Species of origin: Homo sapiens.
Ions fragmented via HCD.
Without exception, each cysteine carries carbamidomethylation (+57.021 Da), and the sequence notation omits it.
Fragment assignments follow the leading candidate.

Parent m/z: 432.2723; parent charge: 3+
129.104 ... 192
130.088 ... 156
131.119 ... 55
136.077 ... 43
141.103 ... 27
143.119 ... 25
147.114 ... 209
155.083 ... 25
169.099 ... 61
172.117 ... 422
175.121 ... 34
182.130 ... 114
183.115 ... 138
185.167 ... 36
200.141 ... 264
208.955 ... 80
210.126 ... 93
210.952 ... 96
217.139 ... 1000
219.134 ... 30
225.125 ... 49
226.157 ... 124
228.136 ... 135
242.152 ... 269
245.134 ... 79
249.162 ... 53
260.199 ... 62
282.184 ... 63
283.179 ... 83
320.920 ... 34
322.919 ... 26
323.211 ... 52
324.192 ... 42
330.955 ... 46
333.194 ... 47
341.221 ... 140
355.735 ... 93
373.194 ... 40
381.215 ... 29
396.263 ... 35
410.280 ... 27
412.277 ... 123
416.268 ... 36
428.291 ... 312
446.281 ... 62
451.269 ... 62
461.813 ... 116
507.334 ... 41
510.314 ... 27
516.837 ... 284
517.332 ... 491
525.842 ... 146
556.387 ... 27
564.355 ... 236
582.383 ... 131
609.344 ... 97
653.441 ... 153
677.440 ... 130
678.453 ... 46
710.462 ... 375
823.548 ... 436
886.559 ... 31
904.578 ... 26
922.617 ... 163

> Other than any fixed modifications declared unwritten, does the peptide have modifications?
The answer is no.

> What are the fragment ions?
{"y1 +K": 147.114, "y2 +L": 260.199, "y4 +PA": 428.291, "y5 +K": 556.387, "y6 +P": 653.441, "y7 +G": 710.462, "y7++": 355.735, "y8 +L": 823.548, "y8++": 412.277, "y9 +V": 922.617, "y9++": 461.813, "y10++ +Q": 525.842, "y11++ +I": 582.383, "b2 +MI": 245.134, "b3 +Q": 373.194, "y1-H2O": 129.104, "y1-NH3": 130.088, "y4-H2O": 410.280, "y10-NH3++": 517.332, "a2": 217.139, "PA-CO internal": 141.103, "GP internal": 155.083, "PA internal": 169.099, "QV-CO internal": 200.141, "PK internal": 226.157, "QV internal": 228.136, "IQ internal": 242.152, "PAL internal": 282.184, "GPK internal": 283.179, "PKP internal": 323.211, "IQV internal": 341.221, "LGPK internal": 396.263, "PKPAL internal": 507.334}

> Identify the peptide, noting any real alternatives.
1. MIQVLGPKPALK (very high, 99%)